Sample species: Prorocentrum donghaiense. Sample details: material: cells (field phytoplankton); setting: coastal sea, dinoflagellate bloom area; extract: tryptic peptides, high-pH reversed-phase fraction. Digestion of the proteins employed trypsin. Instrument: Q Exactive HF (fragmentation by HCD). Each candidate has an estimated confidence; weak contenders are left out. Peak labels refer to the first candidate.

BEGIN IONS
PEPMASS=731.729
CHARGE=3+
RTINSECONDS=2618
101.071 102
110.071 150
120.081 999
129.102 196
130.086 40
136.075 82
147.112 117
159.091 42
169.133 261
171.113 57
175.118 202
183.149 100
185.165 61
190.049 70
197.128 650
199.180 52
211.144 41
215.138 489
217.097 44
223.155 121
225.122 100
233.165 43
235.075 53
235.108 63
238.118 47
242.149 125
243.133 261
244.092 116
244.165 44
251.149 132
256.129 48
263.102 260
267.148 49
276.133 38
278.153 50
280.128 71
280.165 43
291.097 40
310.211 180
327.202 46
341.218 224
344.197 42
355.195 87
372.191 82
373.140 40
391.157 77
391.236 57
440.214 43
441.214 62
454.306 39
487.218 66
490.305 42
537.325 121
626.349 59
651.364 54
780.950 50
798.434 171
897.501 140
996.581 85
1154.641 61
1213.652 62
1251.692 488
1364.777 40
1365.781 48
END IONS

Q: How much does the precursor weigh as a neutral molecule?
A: Neutral mass: 2192.165 Da; formula: (m/z − 1.00728) × 3.

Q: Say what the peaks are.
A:
  101.07 Q immonium
  110.07 H immonium
  120.08 F immonium
  169.13 PV-CO internal
  171.11 AV internal
  175.12 y1
  183.15 LP-CO internal
  197.13 PV internal
  211.14 LP internal
  215.14 a2
  225.12 b2-H2O
  235.11 FD-CO internal
  238.12 PSA-H2O internal
  243.13 b2
  244.09 DQ internal
  256.13 PSA internal
  263.10 FD internal
  310.21 PVL internal
  355.20 PSAV internal
  372.19 b3-H2O
  391.16 FDQ internal
  440.21 DQPV internal
  487.22 b4-H2O
  537.33 y4
  626.35 y11(2+)
  651.36 y5
  780.95 y14(2+)
  798.43 y6
  897.50 y7
  1154.64 y10
  1251.69 y11
  1364.78 y12
  1365.78 y12 iso1

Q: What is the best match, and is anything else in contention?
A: ELFDQPVLPSAVVFNPHKR (prob. 99%)